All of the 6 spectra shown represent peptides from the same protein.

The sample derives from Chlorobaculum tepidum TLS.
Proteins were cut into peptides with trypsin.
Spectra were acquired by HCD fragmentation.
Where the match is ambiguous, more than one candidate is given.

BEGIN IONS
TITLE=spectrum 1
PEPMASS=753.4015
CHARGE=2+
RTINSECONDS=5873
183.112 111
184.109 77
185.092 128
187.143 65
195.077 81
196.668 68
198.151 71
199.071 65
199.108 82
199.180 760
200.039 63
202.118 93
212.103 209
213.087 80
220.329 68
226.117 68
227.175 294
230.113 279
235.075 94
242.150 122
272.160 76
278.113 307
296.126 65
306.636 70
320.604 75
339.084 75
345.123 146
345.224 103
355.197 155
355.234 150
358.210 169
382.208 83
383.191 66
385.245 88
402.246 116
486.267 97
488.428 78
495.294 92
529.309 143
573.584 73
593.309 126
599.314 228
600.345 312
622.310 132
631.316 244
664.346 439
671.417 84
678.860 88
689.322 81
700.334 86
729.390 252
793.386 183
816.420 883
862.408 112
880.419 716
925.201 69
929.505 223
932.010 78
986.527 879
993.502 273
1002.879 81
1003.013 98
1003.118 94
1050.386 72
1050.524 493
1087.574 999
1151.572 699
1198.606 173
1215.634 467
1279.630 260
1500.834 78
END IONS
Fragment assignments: 345.22: y(3) +AVR, 593.31: y(5) +TM(+15.99), 664.35: y(6) +A, 793.39: y(7) +E, 880.42: y(8) +S, 993.50: y(9) +L, 1050.52: y(10) +G, 1151.57: y(11) +T, 1279.63: y(12) +Q, 227.18: b(2) +II, 355.23: b(3) +Q, 529.31: y(5)-64, 600.35: y(6)-64, 729.39: y(7)-64, 816.42: y(8)-64, 862.41: y(8)-18, 929.51: y(9)-64, 986.53: y(10)-64, 1087.57: y(11)-64, 1215.63: y(12)-64, 631.32: y(12)-18(2+), 495.29: b(5)-18, 199.18: a(2), 272.16: int. TGL
Candidate: IIQTGLSEATM(+15.99)AVR - confident, 99%

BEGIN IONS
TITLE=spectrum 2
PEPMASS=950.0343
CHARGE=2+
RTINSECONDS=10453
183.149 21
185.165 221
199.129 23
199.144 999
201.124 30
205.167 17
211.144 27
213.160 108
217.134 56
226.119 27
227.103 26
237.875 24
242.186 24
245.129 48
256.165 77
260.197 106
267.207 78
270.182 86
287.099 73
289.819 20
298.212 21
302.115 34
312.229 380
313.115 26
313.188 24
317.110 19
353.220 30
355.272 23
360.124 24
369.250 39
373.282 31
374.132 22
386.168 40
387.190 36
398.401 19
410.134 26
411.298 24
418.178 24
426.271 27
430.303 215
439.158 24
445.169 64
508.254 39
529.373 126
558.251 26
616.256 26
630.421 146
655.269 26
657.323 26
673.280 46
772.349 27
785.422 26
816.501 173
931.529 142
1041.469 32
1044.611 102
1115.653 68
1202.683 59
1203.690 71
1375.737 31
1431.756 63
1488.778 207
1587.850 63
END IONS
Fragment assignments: 260.20: y(2) +IK, 373.28: y(3) +L, 430.30: y(4) +G, 529.37: y(5) +V, 630.42: y(6) +T, 816.50: y(7) +W, 931.53: y(8) +D, 1044.61: y(9) +L, 1115.65: y(10) +A, 1202.68: y(11) +S, 1431.76: y(14) +GGD, 1488.78: y(15) +G, 1587.85: y(16) +V, 199.14: b(2) +VV, 312.23: b(3) +I, 411.30: b(4) +V, 242.19: y(2)-18, 355.27: y(3)-18, 785.42: y(16)-18(2+), 185.17: int. VI-28, 201.12: int. TV, 213.16: int. VI, 270.18: int. IVG, 287.10: int. GGGD, 302.12: int. DW, 317.11: int. GGDS, 369.25: int. VIVG, 387.19: int. DSAL, 1203.69: y(11) 13C
Candidate: VVIVGGGDSALDWTVGLIK - confident, 99%

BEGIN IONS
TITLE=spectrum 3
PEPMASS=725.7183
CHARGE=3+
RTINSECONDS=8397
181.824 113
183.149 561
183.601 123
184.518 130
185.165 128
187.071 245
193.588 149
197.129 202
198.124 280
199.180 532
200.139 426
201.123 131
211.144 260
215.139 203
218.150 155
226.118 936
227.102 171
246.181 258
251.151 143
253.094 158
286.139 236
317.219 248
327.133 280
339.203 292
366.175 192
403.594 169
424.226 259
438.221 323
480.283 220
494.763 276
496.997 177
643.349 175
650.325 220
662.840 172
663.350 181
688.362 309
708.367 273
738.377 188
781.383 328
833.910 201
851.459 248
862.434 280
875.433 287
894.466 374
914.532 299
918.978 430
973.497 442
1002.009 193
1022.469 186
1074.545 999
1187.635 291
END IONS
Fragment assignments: 246.18: y(2) +VK, 317.22: y(3) +A, 480.28: y(4) +Y, 643.35: y(5) +Y, 973.50: y(9), 1074.55: y(10) +T, 1187.64: y(11) +L, 662.84: y(12)(2+) +H, 862.43: y(16)(2+), 918.98: y(17)(2+) +L, 211.14: b(2) +LP, 339.20: b(3) +Q, 851.46: b(8), 494.76: b(9)(2+) +H, 708.37: b(14)-18(2+), 183.15: a(2), 197.13: int. LT-18, 198.12: int. PQ-28, 215.14: int. LT, 226.12: int. PQ, 251.15: int. HL, 253.09: int. DH, 327.13: int. YY, 366.18: int. IDH
Candidate: LPQLGNIDHLTGSSVYYAVK - confident, 99%

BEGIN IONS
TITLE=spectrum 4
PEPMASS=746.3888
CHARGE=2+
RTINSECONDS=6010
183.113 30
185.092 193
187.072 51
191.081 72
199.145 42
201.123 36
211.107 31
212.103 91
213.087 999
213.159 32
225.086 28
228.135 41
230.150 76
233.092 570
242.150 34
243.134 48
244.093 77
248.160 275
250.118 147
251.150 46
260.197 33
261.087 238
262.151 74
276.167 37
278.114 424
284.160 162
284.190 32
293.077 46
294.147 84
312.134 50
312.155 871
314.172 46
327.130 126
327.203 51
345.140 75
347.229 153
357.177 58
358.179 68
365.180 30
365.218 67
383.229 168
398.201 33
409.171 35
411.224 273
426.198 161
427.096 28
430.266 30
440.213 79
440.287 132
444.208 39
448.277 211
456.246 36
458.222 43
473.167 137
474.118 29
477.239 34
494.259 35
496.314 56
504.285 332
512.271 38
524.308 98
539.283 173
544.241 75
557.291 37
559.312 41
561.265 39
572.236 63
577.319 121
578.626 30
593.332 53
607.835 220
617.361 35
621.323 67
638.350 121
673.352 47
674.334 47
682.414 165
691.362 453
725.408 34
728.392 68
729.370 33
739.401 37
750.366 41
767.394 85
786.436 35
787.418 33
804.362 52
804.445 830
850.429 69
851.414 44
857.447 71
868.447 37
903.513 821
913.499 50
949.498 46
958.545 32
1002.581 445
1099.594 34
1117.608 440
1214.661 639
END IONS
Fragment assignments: 248.16: y(2) +TK, 347.23: y(3) +V, 448.28: y(4) +T, 577.32: y(5) +E, 691.36: y(6) +N, 804.45: y(7) +L, 903.51: y(8) +V, 1002.58: y(9) +V, 1117.61: y(10) +D, 559.31: y(10)(2+), 1214.66: y(11) +P, 607.84: y(11)(2+), 278.11: b(2) +YN, 230.15: y(2)-18, 430.27: y(4)-18, 673.35: y(6)-18, 674.33: y(6)-17, 786.44: y(7)-18, 787.42: y(7)-17, 1099.59: y(10)-18, 261.09: b(2)-17, 473.17: b(4)-17, 572.24: b(5)-17, 250.12: a(2), 183.11: int. TV-18, 185.09: int. PD-28, 199.15: int. VV, 201.12: int. TV, 212.10: int. NP, 213.09: int. PD, 213.16: int. VL, 228.14: int. LN, 244.09: int. NE, 312.16: int. PDV, 314.17: int. DVV, 327.13: int. NPD, 327.20: int. VLN, 345.14: int. NET, 357.18: int. LNE, 411.22: int. PDVV, 426.20: int. NPDV, 444.21: int. NETV, 456.25: int. VLNE, 458.22: int. LNET, 524.31: int. PDVVL, 638.35: int. PDVVLN
Candidate: YNPDVVLNETVTK - confident, 99%

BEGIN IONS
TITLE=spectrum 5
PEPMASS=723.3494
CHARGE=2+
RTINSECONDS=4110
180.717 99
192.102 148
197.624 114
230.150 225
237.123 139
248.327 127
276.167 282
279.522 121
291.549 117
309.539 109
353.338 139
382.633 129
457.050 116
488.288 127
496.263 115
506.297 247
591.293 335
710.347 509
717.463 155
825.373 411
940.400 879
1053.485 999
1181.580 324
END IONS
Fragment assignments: 276.17: y(2) +TR, 710.35: y(6), 825.37: y(7) +D, 940.40: y(8) +D, 1053.49: y(9) +L, 1181.58: y(10) +K, 591.29: y(10)(2+), 506.30: b(4), 488.29: b(4)-18, 237.12: a(2), 230.15: int. TK
Candidate: YTKLDDGTFETR - confident, 99%

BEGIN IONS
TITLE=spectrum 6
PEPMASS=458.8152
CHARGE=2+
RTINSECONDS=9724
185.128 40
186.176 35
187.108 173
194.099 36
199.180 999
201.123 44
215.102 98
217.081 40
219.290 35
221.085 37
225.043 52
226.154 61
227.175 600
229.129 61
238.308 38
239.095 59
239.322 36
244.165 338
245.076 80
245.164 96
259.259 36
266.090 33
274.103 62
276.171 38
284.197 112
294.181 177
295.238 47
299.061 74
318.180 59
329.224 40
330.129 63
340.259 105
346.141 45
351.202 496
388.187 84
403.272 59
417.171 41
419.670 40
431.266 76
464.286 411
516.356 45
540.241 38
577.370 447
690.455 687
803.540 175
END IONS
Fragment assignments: 294.18: y(2) +FK, 351.20: y(3) +G, 464.29: y(4) +I, 577.37: y(5) +L, 690.46: y(6) +I, 803.54: y(7) +L, 227.18: b(2) +LL, 340.26: b(3) +I, 276.17: y(2)-18, 199.18: a(2), 284.20: int. LIG, 318.18: int. IGF, 431.27: int. LIGF
Candidate: LLILIGFK - confident, 99%

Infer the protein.
Ferredoxin--NADP reductase (CT1512, Q8KCB2).

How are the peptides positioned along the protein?
YNPDVVLNETVTK (87-99), YTKLDDGTFETR (100-111), LPQLGNIDHLTGSSVYYAVK (137-156), VVIVGGGDSALDWTVGLIK (166-184), LLILIGFK (255-262), IIQTGLSEATMAVR (308-321).

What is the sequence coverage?
Of the 360 residues in the protein, the peptides cover 86, or 24%.